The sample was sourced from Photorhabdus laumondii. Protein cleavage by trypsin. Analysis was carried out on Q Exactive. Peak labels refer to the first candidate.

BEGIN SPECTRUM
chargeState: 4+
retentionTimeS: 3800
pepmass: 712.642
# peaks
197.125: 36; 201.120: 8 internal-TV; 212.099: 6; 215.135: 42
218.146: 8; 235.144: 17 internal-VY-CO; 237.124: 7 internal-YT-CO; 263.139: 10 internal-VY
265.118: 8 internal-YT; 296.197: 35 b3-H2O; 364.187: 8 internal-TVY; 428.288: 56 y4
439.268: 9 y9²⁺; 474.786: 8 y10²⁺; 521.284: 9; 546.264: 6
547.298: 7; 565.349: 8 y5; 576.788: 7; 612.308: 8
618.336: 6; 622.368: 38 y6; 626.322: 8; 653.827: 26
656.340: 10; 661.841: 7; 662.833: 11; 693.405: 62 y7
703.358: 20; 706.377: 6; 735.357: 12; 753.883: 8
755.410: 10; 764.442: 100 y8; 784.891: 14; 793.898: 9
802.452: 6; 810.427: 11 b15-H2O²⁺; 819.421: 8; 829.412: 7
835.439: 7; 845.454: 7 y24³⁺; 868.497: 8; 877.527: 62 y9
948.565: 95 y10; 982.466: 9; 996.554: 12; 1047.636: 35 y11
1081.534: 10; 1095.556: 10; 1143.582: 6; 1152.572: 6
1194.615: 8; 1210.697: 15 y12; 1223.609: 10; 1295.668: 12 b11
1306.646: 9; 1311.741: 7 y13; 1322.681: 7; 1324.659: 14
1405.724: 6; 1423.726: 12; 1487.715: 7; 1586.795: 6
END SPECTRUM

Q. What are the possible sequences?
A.
  LTVYTTRPDTFLGATYVAIAAGHPLAK (confident, 99%)

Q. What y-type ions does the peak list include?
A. y4, y5, y6, y7, y8, y9, y10, y11, y12, y13 and y24.

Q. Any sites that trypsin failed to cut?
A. No, none.

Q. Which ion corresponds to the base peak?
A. m/z 764.442 is y8: the last 8 residues (AAGHPLAK), charge 1+.

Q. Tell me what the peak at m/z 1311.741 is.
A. The identity of the m/z 1311.741 peak is y13: the last 13 residues (TYVAIAAGHPLAK), charge 1+.